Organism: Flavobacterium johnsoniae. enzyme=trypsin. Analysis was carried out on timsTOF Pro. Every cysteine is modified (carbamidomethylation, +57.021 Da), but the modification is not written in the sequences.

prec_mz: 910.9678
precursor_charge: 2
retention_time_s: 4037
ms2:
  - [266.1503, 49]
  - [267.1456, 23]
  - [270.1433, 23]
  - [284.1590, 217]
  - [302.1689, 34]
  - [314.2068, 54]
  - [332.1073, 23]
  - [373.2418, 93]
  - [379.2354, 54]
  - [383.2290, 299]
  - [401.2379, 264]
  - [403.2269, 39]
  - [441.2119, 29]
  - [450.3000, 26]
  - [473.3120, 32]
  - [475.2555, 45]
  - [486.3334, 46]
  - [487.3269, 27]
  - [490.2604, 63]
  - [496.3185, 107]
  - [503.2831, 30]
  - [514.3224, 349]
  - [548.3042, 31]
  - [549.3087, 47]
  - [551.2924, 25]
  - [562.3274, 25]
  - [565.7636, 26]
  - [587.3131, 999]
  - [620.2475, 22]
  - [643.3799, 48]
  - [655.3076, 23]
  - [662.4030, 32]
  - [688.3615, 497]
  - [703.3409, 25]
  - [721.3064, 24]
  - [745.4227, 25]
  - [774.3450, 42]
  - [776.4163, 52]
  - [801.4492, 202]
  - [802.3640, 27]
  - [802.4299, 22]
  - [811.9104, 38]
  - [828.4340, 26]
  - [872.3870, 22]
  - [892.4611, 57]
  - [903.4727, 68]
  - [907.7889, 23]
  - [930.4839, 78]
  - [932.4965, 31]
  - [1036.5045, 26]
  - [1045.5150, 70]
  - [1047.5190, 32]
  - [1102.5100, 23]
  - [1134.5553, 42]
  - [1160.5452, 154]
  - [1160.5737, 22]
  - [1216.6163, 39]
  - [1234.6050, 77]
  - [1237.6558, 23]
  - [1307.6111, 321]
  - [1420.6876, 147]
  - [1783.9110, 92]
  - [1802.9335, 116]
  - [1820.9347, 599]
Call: ISTVIFDDELTPSQQK - confident
Formula: C80H129N19O29; Error: +0.4 ppm; Explained intensity: 68%; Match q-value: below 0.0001; Source protein: GTPase HflX (hflX, A0A1J7BV49); Position in protein: 79-94; Residues the ladder does not order: I1-T3, Q14-K16
Peak assignments:
- b3-H2O, 284.16
- b3, 302.17
- int. TVI, 314.21
- a4, 373.24
- b4-H2O, 383.23
- b4, 401.24
- y3, 403.23
- int. VIFD, 475.26
- y4, 490.26
- b5-H2O, 496.32
- b5, 514.32
- y5, 587.31
- b6-H2O, 643.38
- y6, 688.36
- b7, 776.42
- y7, 801.45
- y8, 930.48
- y9, 1045.52
- y10, 1160.55
- b11-H2O, 1216.62
- b11, 1234.61
- y11, 1307.61
- y12, 1420.69